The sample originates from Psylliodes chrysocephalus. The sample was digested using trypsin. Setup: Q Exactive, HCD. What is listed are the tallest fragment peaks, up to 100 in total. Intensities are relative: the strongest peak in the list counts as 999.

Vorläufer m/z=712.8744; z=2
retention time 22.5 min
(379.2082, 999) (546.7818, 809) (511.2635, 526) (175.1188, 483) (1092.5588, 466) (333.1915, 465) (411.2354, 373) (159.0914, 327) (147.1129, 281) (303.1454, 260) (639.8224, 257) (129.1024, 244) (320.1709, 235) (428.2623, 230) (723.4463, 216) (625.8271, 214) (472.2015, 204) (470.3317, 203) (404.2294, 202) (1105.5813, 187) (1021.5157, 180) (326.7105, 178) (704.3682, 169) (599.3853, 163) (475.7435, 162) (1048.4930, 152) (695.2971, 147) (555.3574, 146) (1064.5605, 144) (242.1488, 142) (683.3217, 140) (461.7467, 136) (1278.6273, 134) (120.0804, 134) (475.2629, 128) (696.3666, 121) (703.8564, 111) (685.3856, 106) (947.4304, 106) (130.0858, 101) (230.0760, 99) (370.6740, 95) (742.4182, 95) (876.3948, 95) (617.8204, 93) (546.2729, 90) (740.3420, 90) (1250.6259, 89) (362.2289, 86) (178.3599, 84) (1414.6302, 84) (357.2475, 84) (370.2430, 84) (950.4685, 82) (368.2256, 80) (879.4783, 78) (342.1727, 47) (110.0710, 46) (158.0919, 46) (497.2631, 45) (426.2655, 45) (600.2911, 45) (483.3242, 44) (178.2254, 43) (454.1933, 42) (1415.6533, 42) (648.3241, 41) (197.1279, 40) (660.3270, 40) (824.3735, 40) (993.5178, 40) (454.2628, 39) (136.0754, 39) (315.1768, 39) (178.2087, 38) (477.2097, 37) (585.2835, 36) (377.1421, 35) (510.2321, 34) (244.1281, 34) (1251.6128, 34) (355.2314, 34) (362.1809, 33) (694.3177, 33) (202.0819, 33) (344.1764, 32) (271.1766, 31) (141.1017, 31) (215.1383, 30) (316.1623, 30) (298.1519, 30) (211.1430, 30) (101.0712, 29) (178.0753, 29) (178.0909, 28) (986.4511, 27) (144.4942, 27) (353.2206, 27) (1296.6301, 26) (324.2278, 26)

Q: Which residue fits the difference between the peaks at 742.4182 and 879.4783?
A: The spacing comes out at 137.0601. That corresponds to histidine (H), residue mass 137.0589.

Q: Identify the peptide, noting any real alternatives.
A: YRPEHGPLAAWK [confident]

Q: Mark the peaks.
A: 110.0710 (immonium H), 129.1024 (y1-H2O), 130.0858 (y1-NH3), 136.0754 (immonium Y), 147.1129 (y1), 159.0914 (immonium W), 211.1430 (internal PL), 303.1454 (b2-NH3), 316.1623 (y2-NH3), 320.1709 (b2), 333.1915 (y2), 370.6740 (b6^2), 404.2294 (y3), 475.2629 (y4), 475.7435 (b8^2), 511.2635 (b9^2), 546.2729 (b4), 546.7818 (b10^2), 639.8224 (b11^2), 683.3217 (b5), 703.8564 (precursor-H2O^2), 704.3682 (precursor-NH3^2), 740.3420 (b6), 742.4182 (y7), 879.4783 (y8), 950.4685 (b8), 993.5178 (a9), 1021.5157 (b9), 1064.5605 (a10), 1092.5588 (b10), 1105.5813 (y10), 1278.6273 (b11)

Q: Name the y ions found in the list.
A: y1, y2, y3, y4, y7, y8 and y10.

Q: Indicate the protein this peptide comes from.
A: Large ribosomal subunit protein uL16 (PSYICH_LOCUS15058, A0A9P0GMD6), residues 199 to 210.

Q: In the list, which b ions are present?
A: b2, b4, b5, b6, b8, b9, b10 and b11.